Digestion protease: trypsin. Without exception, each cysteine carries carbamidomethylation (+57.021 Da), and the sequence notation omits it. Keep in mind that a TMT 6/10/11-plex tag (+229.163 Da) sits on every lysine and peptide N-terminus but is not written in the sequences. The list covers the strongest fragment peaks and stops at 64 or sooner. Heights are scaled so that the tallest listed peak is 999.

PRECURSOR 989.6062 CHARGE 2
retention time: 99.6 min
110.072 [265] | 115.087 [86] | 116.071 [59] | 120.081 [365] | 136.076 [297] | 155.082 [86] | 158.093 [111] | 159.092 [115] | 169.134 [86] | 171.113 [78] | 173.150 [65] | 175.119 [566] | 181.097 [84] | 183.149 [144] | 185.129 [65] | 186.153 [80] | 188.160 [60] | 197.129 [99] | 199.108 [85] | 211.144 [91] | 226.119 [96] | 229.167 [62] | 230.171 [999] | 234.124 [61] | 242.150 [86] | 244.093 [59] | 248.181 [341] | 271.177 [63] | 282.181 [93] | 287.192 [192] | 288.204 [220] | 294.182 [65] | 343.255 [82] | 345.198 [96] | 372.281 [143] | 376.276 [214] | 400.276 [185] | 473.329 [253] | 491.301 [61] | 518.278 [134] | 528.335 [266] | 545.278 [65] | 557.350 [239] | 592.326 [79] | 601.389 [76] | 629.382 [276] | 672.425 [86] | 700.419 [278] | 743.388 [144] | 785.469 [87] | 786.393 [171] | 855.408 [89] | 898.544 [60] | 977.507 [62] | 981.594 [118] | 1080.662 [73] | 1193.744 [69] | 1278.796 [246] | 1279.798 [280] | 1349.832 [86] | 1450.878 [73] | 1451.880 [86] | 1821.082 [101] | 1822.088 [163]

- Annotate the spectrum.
  intact tag	230.171
y1+	175.119
y11+ iso1	1279.798
b5+	700.419
b4+	629.382
b3+	528.335
y11+	1278.796
y2+	288.204
b1+	287.192
b2+	400.276
a2+	372.281
b8+	981.594
imm(W)	159.092
y1-NH3+	158.093
internal API	282.181
y6+	785.469
a5+	672.425
y13+ iso1	1451.880
y12+	1349.832
a4+	601.389
y13+	1450.878
b9+	1080.662
b10+	1193.744
y2-NH3+	271.177
y7+	898.544

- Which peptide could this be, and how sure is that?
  {"GLQTAPIAVLPTLWLR": "99%"}

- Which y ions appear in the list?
  y1, y2, y6, y7, y11, y12 and y13.

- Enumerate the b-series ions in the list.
  b1, b2, b3, b4, b5, b8, b9 and b10.